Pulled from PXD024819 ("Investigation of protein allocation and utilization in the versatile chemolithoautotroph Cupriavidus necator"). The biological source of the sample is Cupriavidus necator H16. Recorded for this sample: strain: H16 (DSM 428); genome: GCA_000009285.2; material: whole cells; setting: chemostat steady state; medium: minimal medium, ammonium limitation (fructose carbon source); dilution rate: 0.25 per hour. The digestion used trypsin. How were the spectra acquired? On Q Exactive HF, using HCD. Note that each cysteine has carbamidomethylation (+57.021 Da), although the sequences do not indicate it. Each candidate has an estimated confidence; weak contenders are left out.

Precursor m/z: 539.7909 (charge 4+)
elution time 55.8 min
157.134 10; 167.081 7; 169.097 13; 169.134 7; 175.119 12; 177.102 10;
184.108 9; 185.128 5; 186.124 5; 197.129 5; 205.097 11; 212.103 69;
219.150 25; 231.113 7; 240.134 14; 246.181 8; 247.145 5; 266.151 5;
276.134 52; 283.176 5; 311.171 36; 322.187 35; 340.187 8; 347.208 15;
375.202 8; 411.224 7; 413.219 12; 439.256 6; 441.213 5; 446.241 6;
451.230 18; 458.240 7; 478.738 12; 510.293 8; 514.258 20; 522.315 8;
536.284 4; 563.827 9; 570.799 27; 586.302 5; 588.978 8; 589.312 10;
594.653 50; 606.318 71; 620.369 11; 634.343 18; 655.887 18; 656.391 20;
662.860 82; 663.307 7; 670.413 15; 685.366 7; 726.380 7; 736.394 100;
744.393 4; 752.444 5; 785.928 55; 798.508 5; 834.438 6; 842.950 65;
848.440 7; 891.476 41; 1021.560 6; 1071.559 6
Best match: AGFVPNVFLALAHRPDEFR 99%
Modifications: none
Molecular formula: C101H150N28O25
Monoisotopic mass: 2155.1327 Da
Precursor error: +0.8 ppm
Intensity explained: 76%
Bond coverage: 14 of 18
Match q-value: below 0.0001
Species: Cupriavidus necator
Precursor neutral mass: 2155.134 Da
Fragment annotation: 175.12 y1 | 322.19 y2 | 451.23 y3 | 663.31 y5 | 478.74 y7^2+ | 514.26 y8^2+ | 570.80 y9^2+ | 606.32 y10^2+ | 662.86 y11^2+ | 736.39 y12^2+ | 785.93 y13^2+ | 842.95 y14^2+ | 891.48 y15^2+ | 594.65 y15^3+ | 276.13 b3 | 375.20 b4 | 586.30 b6 | 685.37 b7 | 834.44 y14-17^2+ | 347.21 a4 | 157.13 internal-LA-28 | 169.13 internal-VP-28 | 177.10 internal-GF-28 | 184.11 internal-PN-28 | 185.13 internal-LA | 197.13 internal-VP | 205.10 internal-GF | 212.10 internal-PN | 219.15 internal-FV-28 | 247.15 internal-FV | 311.17 internal-VPN | 458.24 internal-FVPN